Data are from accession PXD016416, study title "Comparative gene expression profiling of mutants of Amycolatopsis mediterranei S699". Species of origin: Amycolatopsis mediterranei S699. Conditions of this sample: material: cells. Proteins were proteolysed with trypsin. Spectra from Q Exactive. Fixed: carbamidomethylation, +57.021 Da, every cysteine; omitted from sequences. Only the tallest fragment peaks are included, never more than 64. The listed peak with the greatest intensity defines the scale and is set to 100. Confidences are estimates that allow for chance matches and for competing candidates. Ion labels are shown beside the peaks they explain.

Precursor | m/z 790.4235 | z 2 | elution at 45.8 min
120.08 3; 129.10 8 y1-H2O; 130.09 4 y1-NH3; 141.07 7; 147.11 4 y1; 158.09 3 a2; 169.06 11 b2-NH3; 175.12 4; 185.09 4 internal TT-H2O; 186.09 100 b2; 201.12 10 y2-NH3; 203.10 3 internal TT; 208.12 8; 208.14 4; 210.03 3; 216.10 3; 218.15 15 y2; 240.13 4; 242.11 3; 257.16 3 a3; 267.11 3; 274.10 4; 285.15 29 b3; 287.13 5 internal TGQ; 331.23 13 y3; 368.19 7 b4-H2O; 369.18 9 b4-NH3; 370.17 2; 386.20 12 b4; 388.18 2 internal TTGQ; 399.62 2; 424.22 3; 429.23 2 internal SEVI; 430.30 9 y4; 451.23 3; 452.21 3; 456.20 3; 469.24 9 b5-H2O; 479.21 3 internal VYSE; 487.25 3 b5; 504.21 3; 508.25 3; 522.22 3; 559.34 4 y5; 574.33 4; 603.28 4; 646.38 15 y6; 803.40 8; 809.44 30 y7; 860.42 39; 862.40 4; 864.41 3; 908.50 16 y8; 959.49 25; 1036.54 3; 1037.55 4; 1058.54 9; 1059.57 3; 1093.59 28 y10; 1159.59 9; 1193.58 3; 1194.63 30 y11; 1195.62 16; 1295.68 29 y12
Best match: ANVTTGQVYSEVIAK (near certain, 99%)
Precursor error: +4.5 ppm
Cleavages seen: 12 of 14
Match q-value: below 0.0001
Organism: Amycolatopsis mediterranei
Measured neutral mass: 1578.832 Da
Further peaks fit a co-eluting peptide: SDAFTVVGGGDSAAAVR (2+, m/z 790.39): 175.12 (y1) | 274.10 (b3) | 522.22 (b5) | 574.33 (y6) | 803.40 (y9) | 860.42 (y10) | 959.49 (y11)